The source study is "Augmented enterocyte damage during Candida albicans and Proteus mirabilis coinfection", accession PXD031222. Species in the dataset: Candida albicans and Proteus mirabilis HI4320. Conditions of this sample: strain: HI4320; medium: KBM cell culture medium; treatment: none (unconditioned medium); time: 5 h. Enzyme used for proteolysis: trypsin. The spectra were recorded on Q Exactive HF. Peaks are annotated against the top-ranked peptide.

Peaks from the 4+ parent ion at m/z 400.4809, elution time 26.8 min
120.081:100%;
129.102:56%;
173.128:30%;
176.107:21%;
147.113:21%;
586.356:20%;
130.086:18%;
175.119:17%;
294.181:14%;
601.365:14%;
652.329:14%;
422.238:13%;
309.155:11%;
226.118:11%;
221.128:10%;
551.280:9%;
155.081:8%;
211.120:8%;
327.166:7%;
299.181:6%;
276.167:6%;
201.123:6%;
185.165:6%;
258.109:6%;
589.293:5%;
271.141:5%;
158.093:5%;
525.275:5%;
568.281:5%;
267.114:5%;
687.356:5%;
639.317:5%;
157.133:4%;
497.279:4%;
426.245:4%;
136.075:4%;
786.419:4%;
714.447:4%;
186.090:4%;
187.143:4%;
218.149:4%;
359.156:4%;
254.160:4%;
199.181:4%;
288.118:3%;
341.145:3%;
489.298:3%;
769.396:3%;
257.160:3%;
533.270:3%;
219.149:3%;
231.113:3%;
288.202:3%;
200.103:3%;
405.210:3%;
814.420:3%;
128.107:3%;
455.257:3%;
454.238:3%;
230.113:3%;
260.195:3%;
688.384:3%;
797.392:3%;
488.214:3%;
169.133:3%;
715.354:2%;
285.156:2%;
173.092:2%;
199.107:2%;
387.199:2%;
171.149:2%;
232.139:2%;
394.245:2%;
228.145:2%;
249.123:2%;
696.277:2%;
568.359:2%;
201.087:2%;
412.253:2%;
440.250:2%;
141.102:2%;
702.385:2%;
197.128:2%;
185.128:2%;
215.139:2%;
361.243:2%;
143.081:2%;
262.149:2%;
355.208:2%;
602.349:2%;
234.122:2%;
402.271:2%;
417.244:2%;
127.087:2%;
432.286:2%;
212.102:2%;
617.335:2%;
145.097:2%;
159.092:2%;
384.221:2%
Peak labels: y1 at 147.11; y2 at 260.20; y3 at 361.24; y4 at 432.29; y5 at 489.30; y6 at 586.36; y7 at 714.45; b2 at 143.08; b3 at 299.18; b5 at 525.28; b6 at 639.32; y1-H2O at 129.10; y1-NH3 at 130.09; a5 at 497.28; int GAT-H2O at 212.10; int PGA at 226.12; int GAT at 230.11; int PGAT at 327.17; int PEN at 341.15; int PGATI at 440.25; int ARPE at 454.24; int PENF at 488.21; imm(F) at 120.08
Suggested sequence: AARPENFVKPGATIK (confidence 0.99)
PTMs: none
Calculated monoisotopic mass: 1597.8940 Da
Backbone bonds with an ion: 11 of 14
Source protein: Spermidine N(1)-acetyltransferase (speG, B4EY91)
Residues: 179-193
Order taken from the database: P4-E5, F7-V8